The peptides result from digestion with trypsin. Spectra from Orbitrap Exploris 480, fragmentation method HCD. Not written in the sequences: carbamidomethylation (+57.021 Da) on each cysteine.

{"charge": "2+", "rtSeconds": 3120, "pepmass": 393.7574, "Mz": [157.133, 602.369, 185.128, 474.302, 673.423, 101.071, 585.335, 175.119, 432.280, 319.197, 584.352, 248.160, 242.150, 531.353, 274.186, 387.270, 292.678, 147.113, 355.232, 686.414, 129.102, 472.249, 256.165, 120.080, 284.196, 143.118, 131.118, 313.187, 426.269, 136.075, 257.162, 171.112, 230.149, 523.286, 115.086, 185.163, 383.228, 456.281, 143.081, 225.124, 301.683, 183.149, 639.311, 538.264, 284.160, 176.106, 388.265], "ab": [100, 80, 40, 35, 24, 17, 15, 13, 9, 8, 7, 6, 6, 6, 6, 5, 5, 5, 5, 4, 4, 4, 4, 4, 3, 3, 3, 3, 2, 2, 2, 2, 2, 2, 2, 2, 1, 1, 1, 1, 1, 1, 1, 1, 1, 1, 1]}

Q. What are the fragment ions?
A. internal AA-CO at 115.086; y1-H2O at 129.102; internal AA at 143.081; internal AV-CO at 143.118; y1 at 147.113; a2 at 157.133; internal AV at 171.112; b2 at 185.128; y2-H2O at 230.149; internal AAV at 242.150; y2 at 248.160; b3 at 256.165; internal AVI at 284.196; y3 at 319.197; b4 at 355.232; y4 at 432.280; y5 at 531.353; y7 at 673.423

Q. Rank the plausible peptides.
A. LAAVIATK, 99%

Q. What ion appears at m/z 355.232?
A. m/z 355.232, ion b4, the first 4 residues (LAAV), charge 1+.